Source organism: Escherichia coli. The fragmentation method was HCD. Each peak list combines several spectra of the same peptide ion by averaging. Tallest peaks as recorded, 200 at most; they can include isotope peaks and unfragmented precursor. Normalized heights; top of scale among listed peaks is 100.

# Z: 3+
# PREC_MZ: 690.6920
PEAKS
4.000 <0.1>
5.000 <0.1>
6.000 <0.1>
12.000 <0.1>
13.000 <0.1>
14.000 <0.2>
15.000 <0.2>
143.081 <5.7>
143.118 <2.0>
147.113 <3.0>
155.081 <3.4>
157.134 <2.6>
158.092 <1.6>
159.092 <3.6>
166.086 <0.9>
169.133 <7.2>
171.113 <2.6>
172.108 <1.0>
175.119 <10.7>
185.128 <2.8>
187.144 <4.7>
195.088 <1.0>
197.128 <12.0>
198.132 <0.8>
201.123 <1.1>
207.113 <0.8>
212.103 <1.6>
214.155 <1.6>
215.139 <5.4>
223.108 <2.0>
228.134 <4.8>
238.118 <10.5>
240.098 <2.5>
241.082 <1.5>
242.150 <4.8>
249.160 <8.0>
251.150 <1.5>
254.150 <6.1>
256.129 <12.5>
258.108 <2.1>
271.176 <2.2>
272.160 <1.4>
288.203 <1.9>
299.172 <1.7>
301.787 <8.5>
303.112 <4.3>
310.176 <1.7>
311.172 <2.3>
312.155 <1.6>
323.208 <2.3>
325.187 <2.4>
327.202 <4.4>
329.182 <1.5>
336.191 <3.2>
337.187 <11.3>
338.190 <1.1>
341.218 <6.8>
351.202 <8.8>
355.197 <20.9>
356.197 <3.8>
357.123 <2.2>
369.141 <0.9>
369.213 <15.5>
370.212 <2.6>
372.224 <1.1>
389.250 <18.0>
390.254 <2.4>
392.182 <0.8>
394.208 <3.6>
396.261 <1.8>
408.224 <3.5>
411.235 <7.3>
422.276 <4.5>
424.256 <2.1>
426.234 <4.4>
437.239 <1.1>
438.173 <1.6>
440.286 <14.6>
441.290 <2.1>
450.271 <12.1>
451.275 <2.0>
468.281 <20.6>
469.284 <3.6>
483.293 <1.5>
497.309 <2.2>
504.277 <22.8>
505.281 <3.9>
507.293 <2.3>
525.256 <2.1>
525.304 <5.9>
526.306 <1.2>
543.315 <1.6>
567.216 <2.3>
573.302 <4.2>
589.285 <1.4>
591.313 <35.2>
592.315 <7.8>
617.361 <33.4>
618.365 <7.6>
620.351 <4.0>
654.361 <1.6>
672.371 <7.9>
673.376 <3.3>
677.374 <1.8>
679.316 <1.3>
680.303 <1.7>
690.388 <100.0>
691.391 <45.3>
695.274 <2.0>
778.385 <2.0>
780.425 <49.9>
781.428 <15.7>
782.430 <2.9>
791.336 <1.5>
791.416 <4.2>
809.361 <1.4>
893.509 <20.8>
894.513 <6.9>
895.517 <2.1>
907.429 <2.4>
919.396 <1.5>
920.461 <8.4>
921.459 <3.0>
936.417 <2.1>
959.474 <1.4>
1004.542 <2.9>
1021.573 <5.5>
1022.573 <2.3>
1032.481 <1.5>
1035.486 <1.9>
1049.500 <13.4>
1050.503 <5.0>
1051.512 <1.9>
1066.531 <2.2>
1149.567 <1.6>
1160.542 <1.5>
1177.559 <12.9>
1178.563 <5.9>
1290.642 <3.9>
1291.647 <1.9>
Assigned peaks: 175.119 is y(1) +R; 288.203 is y(2) +L; 389.250 is y(3) +T; 504.277 is y(4) +D; 617.361 is y(5) +I; 780.425 is y(6) +Y; 893.509 is y(7) +L; 1021.573 is y(8) +Q; 143.081 is b(2) +AA; 242.150 is b(3) +V; 370.212 is b(4) +Q; 483.293 is b(5) +L; 620.351 is b(6) +H; 677.374 is b(7) +G; 791.416 is b(8) +N; 920.461 is b(9) +E; 1049.500 is b(10) +E; 525.256 is b(10)++; 1177.559 is b(11) +Q; 589.285 is b(11)++; 1290.642 is b(12) +L; 158.092 is y(1)-NH3; 271.176 is y(2)-NH3; 372.224 is y(3)-NH3; 1004.542 is y(8)-NH3; 1032.481 is b(10)-NH3; 1160.542 is b(11)-NH3; 214.155 is a(3); 1149.567 is a(11); 299.172 is internal AVQ; 341.218 is internal VQL; 392.182 is internal YID; 438.173 is internal HGNE; 390.254 is y(3) iso1; 505.281 is y(4) iso1; 618.365 is y(5) iso1; 781.428 is y(6) iso1; 782.430 is y(6) iso2; 894.513 is y(7) iso1; 895.517 is y(7) iso2; 921.459 is b(9) iso1; 1022.573 is y(8) iso1; 1050.503 is b(10) iso1; 1051.512 is b(10) iso2; 1178.563 is b(11) iso1; 1291.647 is b(12) iso1
Sequences that fit:
#1 AAVQLHGNEEQLYIDTLR 99%
Mods: none; Molecular formula: C90H144N26O30; Monoisotopic mass: 2069.0542 Da; Matched intensity: 37%; Backbone bonds with an ion: 16 of 17; From protein: Tryptophan biosynthesis protein TrpCF (trpC, P00909); Location: 330-347; Organism: Escherichia coli